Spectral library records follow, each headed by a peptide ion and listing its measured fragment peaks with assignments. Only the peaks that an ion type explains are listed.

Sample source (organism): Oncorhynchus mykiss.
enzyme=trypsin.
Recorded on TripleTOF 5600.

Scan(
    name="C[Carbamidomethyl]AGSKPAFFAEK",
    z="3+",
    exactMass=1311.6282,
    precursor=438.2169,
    peaks=[
    (201.087, 4, "internal AE"),
    (204.084, 15, "a2"),
    (216.135, 8, "internal SK"),
    (232.079, 15, "b2"),
    (258.148, 6, "y2-H2O"),
    (289.094, 7, "b3"),
    (347.197, 17, "y3"),
    (405.211, 10, "y7 2+"),
    (432.213, 8, "prec-H2O 3+"),
    (432.546, 16, "prec-NH3 3+"),
    (494.270, 18, "y4"),
    (534.277, 6, "internal PAFFA"),
    (641.337, 10, "y5"),
    (712.373, 20, "y6"),
    (809.421, 74, "y7"),
    (1006.531, 2, "y9-H2O"),
    (1081.565, 37, "y10"),
    (1152.598, 16, "y11"),
    (1312.641, 100, "prec")
]
)
How sure: 0.99

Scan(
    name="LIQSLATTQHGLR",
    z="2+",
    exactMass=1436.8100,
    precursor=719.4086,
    peaks=[
    (345.223, 28, "y3"),
    (424.251, 21, "b4-H2O"),
    (610.347, 21, "y5"),
    (812.446, 100, "y7"),
    (883.466, 85, "y8"),
    (979.536, 28, "y9-NH3"),
    (996.557, 58, "y9"),
    (1211.668, 78, "y11")
]
)
How sure: 0.99

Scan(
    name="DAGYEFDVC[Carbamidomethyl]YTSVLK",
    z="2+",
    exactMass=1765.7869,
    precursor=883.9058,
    peaks=[
    (244.092, 33, "b3"),
    (260.195, 24, "y2"),
    (425.151, 33, "internal C[Carbamidomethyl]YT"),
    (446.297, 25, "y4"),
    (536.208, 33, "b5"),
    (547.348, 24, "y5"),
    (870.441, 58, "y7"),
    (1067.487, 16, "y9-NH3"),
    (1084.524, 82, "y9"),
    (1231.604, 100, "y10"),
    (1342.643, 16, "y11-H2O"),
    (1343.613, 9, "y11-NH3"),
    (1360.669, 33, "y11")
]
)
How sure: 0.99

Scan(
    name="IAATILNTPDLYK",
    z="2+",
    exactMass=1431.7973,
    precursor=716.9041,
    peaks=[
    (213.089, 8, "internal PD"),
    (215.140, 6, "internal TI"),
    (226.117, 8, "internal AAT-H2O"),
    (244.128, 10, "internal AAT"),
    (256.164, 16, "b3"),
    (329.221, 6, "a4"),
    (339.206, 27, "b4-H2O"),
    (357.211, 26, "b4"),
    (423.262, 10, "y3"),
    (452.284, 18, "b5-H2O"),
    (470.291, 7, "b5"),
    (617.321, 4, "y5-H2O"),
    (635.344, 60, "y5"),
    (736.388, 27, "y6"),
    (832.411, 7, "y7-H2O"),
    (833.413, 12, "y7-NH3"),
    (850.431, 67, "y7"),
    (945.518, 9, "y8-H2O"),
    (946.485, 14, "y8-NH3"),
    (963.513, 100, "y8"),
    (1058.605, 5, "y9-H2O"),
    (1076.591, 31, "y9"),
    (1160.618, 4, "y10-NH3"),
    (1177.642, 27, "y10"),
    (1230.697, 5, "y11-H2O"),
    (1319.719, 5, "y12")
]
)
How sure: 0.99